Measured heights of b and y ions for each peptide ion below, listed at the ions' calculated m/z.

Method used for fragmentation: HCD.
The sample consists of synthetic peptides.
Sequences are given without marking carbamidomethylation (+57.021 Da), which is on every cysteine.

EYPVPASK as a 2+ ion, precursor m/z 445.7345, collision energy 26
peak 147.113 / 12 "y1"
peak 201.621 / 11 "y4 2+"
peak 234.145 / 60 "y2"
peak 293.113 / 95 "b2"
peak 299.682 / 680 "y6 2+"
peak 305.182 / 29 "y3"
peak 381.213 / 25 "y7 2+"
peak 402.235 / 1000 "y4"
peak 501.303 / 76 "y5"
peak 598.356 / 776 "y6"

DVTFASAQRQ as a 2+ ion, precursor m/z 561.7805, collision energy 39
peak 147.076 / 138 "y1"
peak 215.103 / 564 "b2"
peak 303.178 / 123 "y2"
peak 316.150 / 245 "b3"
peak 330.675 / 4 "y6 2+"
peak 431.236 / 141 "y3"
peak 463.219 / 9 "b4"
peak 502.273 / 234 "y4"
peak 534.256 / 7 "b5"
peak 589.305 / 733 "y5"
peak 660.342 / 1000 "y6"
peak 692.325 / 4 "b7"
peak 807.411 / 354 "y7"
peak 820.384 / 4 "b8"
peak 908.458 / 277 "y8"

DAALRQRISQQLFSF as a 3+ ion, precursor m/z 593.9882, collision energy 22
peak 166.086 / 302 "y1"
peak 187.071 / 7 "b2"
peak 253.118 / 410 "y2"
peak 400.187 / 51 "y3"
peak 462.772 / 5 "b8 2+"
peak 513.271 / 6 "y4"
peak 570.318 / 19 "b10 2+"
peak 634.347 / 182 "b11 2+"
peak 655.352 / 5 "b6"
peak 690.889 / 464 "b12 2+"
peak 764.423 / 1000 "b13 2+"
peak 797.447 / 9 "y13 2+"
peak 807.939 / 602 "b14 2+"

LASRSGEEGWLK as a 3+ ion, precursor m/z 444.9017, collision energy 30
peak 147.113 / 176 "y1"
peak 185.128 / 63 "b2"
peak 260.197 / 119 "y2"
peak 446.276 / 10 "y3"
peak 503.298 / 163 "y4"
peak 574.788 / 554 "y10 2+"
peak 610.307 / 1000 "y11 2+"
peak 632.340 / 28 "y5"
peak 701.358 / 10 "b7"
peak 818.404 / 6 "y7"
peak 887.422 / 29 "b9"
peak 905.436 / 26 "y8"
peak 1073.501 / 87 "b10"

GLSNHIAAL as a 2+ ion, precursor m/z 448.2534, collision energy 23
peak 132.102 / 619 "y1"
peak 171.113 / 221 "b2"
peak 203.139 / 458 "y2"
peak 258.145 / 16 "b3"
peak 274.176 / 34 "y3"
peak 311.669 / 4 "b6 2+"
peak 347.188 / 45 "b7 2+"
peak 363.201 / 27 "y7 2+"
peak 382.706 / 85 "b8 2+"
peak 387.260 / 13 "y4"
peak 419.743 / 21 "y8 2+"
peak 509.247 / 51 "b5"
peak 622.331 / 140 "b6"
peak 638.362 / 44 "y6"
peak 693.368 / 629 "b7"
peak 725.394 / 650 "y7"
peak 764.405 / 1000 "b8"

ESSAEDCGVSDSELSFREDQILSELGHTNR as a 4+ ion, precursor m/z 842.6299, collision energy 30
peak 175.119 / 96 "y1"
peak 217.082 / 192 "b2"
peak 264.138 / 100 "y4 2+"
peak 292.649 / 42 "y5 2+"
peak 304.114 / 114 "b3"
peak 349.191 / 70 "y6 2+"
peak 375.151 / 135 "b4"
peak 390.210 / 113 "y3"
peak 457.228 / 125 "y8 2+"
peak 504.194 / 62 "b5"
peak 513.770 / 151 "y9 2+"
peak 527.268 / 153 "y4"
peak 584.290 / 528 "y5"
peak 634.341 / 56 "y11 2+"
peak 634.654 / 49 "y16 3+"
peak 672.348 / 71 "y17 3+"
peak 691.855 / 41 "y12 2+"
peak 697.374 / 223 "y6"
peak 715.363 / 47 "y18 3+"
peak 744.373 / 118 "y19 3+"
peak 782.716 / 144 "y20 3+"
peak 811.726 / 924 "y21 3+"
peak 826.417 / 175 "y7"
peak 834.427 / 154 "y14 2+"
peak 844.749 / 134 "y22 3+"
peak 863.756 / 589 "y23 3+"
peak 907.961 / 117 "y15 2+"
peak 913.449 / 660 "y8"
peak 917.100 / 423 "y24 3+"
peak 951.477 / 322 "y16 2+"
peak 955.442 / 495 "y25 3+"
peak 998.456 / 203 "y26 3+"
peak 1008.019 / 214 "y17 2+"
peak 1026.533 / 350 "y9"
peak 1072.540 / 128 "y18 2+"
peak 1116.056 / 262 "y19 2+"
peak 1173.570 / 245 "y20 2+"
peak 1217.086 / 1000 "y21 2+"
peak 1266.620 / 125 "y22 2+"
peak 1295.131 / 265 "y23 2+"

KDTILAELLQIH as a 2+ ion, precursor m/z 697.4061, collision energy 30
peak 156.077 / 1000 "y1"
peak 244.129 / 292 "b2"
peak 269.161 / 357 "y2"
peak 345.177 / 104 "b3"
peak 397.219 / 167 "y3"
peak 442.758 / 33 "b8 2+"
peak 458.261 / 195 "b4"
peak 499.300 / 31 "b9 2+"
peak 510.303 / 172 "y4"
peak 563.329 / 21 "b10 2+"
peak 571.345 / 211 "b5"
peak 623.388 / 176 "y5"
peak 642.382 / 125 "b6"
peak 752.430 / 199 "y6"
peak 771.425 / 121 "b7"
peak 823.467 / 464 "y7"
peak 884.509 / 193 "b8"
peak 936.551 / 396 "y8"
peak 997.593 / 159 "b9"
peak 1049.635 / 72 "y9"
peak 1125.651 / 245 "b10"
peak 1150.683 / 115 "y10"
peak 1238.735 / 238 "b11"
peak 1265.710 / 109 "y11"

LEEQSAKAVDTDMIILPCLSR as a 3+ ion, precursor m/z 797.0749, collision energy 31
peak 175.119 / 99 "y1"
peak 243.134 / 107 "b2"
peak 262.151 / 16 "y2"
peak 316.663 / 177 "y5 2+"
peak 372.177 / 48 "b3"
peak 373.205 / 58 "y6 2+"
peak 535.266 / 55 "y4"
peak 536.269 / 22 "b10 2+"
peak 587.267 / 23 "b5"
peak 632.318 / 1000 "y5"
peak 644.307 / 322 "b12 2+"
peak 658.304 / 26 "b6"
peak 709.827 / 74 "b13 2+"
peak 745.403 / 387 "y6"
peak 857.436 / 21 "b8"
peak 858.487 / 648 "y7"
peak 956.505 / 76 "b9"
peak 971.571 / 149 "y8"
peak 1071.532 / 52 "b10"
peak 1102.611 / 54 "y9"
peak 1287.606 / 156 "b12"
peak 1418.647 / 123 "b13"
peak 1531.731 / 23 "b14"